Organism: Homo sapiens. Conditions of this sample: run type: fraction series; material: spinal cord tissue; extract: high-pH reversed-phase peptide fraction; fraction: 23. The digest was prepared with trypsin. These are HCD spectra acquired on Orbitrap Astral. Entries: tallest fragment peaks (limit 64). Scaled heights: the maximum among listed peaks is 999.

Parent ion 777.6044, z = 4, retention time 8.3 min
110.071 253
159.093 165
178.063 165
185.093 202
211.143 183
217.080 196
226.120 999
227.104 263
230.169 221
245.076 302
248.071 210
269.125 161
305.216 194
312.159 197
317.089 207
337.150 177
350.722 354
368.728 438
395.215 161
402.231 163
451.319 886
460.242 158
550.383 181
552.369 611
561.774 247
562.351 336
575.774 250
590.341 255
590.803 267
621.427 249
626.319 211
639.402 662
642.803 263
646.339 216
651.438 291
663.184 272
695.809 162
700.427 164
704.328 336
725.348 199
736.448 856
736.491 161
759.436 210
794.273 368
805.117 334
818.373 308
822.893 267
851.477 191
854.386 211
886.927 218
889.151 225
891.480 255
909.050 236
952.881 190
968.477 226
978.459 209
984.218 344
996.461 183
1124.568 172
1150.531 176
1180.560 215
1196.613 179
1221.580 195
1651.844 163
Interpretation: (ac)-AEPQPPSGGLTDEAALSC(cam)C(cam)SDADPSTK(tmtpro)
Assignment confidence: 90%
PTMs: acetylation on the N-terminus, carbamidomethylation on C18, carbamidomethylation on C19 and a TMTpro tag on K27
Formula: C121[13C]7H204N32[15N]2O51S2
Monoisotopic mass: 3106.4032 Da
Precursor error: -4.7 ppm
Cleavages seen: 8 of 26
Protein's organism: Homo sapiens
Fragment matches: [(305.22, "cleaved tag"), (312.16, "a3"), (368.73, "y4(2+)"), (451.32, "y1"), (552.37, "y2"), (639.40, "y3"), (642.80, "y9(2+)"), (736.45, "y4"), (822.89, "y12(2+)"), (851.48, "y5"), (1124.57, "y8")]